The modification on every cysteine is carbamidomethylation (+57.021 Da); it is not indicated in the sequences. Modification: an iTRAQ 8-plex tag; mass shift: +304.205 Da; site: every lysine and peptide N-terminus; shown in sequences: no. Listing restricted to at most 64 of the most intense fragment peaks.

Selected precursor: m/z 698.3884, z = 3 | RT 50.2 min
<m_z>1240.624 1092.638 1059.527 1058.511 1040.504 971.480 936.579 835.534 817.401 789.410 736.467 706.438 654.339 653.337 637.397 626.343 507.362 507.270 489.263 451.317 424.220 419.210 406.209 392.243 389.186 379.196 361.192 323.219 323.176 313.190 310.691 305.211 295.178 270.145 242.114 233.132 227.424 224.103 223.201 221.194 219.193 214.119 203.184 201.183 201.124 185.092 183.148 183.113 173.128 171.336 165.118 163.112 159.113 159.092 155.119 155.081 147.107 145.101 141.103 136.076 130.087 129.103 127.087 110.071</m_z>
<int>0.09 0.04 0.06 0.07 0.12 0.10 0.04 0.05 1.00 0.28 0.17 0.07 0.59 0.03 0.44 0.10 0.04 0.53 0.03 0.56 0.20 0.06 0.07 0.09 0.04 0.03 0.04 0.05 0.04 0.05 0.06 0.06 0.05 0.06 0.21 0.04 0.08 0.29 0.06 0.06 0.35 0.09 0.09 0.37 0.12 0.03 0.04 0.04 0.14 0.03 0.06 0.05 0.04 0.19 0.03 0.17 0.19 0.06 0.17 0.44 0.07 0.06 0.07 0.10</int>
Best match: SDFYPGSVTVVWK [confident]
PTMs: only the fixed ones; Monoisotopic mass: 2092.1455 Da; Backbone bonds with an ion: 11 of 12; Specificity: one end was not made by the enzyme
Fragment annotation:
ion	m/z
b4	817.40
b3	654.34
y1	451.32
b2	507.27
Y immonium	136.08
y2	637.40
int PGS-H2O	224.10
a4	789.41
int PGS	242.11
W immonium	159.09
y3	736.47
int PG	155.08
int VT-CO	173.13
b7-H2O	1040.50
int VT	201.12
a3	626.34
b6	971.48
b1	392.24
b9-H2O	1240.62
int PG-CO	127.09
b7	1058.51
whole tag	305.21
y2-NH3++	310.69
y4	835.53
int VT-H2O	183.11
y5	936.58
b2-H2O	489.26

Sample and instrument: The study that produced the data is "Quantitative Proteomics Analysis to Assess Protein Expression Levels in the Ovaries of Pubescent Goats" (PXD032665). Sample organism: Capra hircus. Sample conditions: strain: Anhui white goat; material: ovary; itraq mix: prepubertal and pubertal ovaries. The peptides come from proteins digested with trypsin. The mass spectrometer used for acquisition was Q Exactive HF.